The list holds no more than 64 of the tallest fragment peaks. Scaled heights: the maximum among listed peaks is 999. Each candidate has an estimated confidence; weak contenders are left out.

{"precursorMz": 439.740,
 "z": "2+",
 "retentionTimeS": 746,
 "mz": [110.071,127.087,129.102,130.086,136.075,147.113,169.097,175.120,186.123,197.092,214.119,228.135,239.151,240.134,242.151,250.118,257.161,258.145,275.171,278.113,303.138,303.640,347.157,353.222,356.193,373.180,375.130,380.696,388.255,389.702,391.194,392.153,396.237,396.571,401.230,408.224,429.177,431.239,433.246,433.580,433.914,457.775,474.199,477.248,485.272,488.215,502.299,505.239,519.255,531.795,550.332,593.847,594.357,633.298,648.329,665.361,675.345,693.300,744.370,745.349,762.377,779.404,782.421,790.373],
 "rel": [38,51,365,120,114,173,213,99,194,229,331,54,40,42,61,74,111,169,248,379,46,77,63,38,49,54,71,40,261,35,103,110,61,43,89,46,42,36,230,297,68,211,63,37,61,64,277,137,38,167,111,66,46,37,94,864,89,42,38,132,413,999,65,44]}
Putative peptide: VNYNLQK
Confidence in the match: 0.99
Other candidates: none
Modified residues: none | Formula: C39H63N11O12 | Calculated monoisotopic mass: 877.4658 Da | Explained intensity: 67% | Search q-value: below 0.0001 | Protein match: Lipoprotein (Amuc_1486, B2UL35) | Residues the ladder does not order: none
Labelled peaks: 129.102 (y1-H2O), 130.086 (y1-NH3), 136.075 (imm Y), 147.113 (y1), 186.123 (a2), 197.092 (b2-NH3), 214.119 (b2), 228.135 (internal-NL), 242.151 (internal-LQ), 250.118 (internal-NY-CO), 257.161 (y2-H2O), 258.145 (y2-NH3), 275.171 (y2), 278.113 (internal-NY), 356.193 (internal-NLQ), 388.255 (y3), 391.194 (internal-YNL), 392.153 (internal-NYN), 474.199 (b4-NH3), 485.272 (y4-NH3), 502.299 (y4), 505.239 (internal-NYNL), 519.255 (internal-YNLQ), 648.329 (y5-NH3), 665.361 (y5), 762.377 (y6-NH3), 779.404 (y6)

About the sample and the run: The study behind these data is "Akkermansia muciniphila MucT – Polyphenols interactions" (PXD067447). The sample comes from Akkermansia muciniphila ATCC BAA-835. The sample: strain: MucT (ATCC BAA-835); material: cells; medium: basal medium; treatment: vehicle control; time: 21 h. The proteins underwent trypsin digestion. Fragment spectra were generated by HCD and measured on Orbitrap Exploris 480.